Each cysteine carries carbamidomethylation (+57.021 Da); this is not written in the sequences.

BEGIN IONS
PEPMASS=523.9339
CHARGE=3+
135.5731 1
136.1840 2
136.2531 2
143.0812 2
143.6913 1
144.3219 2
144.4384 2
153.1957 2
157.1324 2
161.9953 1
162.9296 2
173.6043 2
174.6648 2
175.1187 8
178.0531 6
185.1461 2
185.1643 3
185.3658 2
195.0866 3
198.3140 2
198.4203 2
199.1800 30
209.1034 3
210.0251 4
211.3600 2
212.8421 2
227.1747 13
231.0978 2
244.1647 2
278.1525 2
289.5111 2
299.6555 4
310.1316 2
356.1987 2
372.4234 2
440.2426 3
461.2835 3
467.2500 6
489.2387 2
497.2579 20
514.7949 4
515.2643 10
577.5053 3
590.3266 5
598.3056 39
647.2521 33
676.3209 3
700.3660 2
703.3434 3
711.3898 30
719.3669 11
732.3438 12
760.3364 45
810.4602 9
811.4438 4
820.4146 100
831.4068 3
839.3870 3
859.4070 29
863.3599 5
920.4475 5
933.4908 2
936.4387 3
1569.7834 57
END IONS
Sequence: HGHEGEIVITGQHR (prob. 99%)
PTMs: none | Chemical formula: C66H104N24O21 | Precursor error: -0.6 ppm | Share of listed intensity explained: 51% | Protein: Activating signal cointegrator 1 complex subunit 1 (Ascc1, Q9D8Z1) | Protein positions: 96-109 | Protein's organism: Mus musculus | Measured neutral mass: 1568.780 Da | Order not fixed by the main ion series: H1-G2, H3-E4, G5-E6, G11-H13
Identified fragments: y1 175.1187, b2 195.0866, b4^2 231.0978, y5^2 299.6555, y6^2 356.1987, y4 497.2579, y5 598.3056, b6 647.2521, y6 711.3898, a7 732.3438, b7 760.3364, y7 810.4602, a8 831.4068, b8 859.4070, prec 1569.7834

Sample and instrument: organism=Mus musculus. Experimental condition: strain: GC-1 spermatogonial cell line; material: cell lysate; extract: anti-Flag immunoprecipitation, in-gel digest. Peptides were generated by digestion with trypsin. Spectra from Orbitrap Fusion Lumos. Note that fragments of known charge are reported as if singly charged.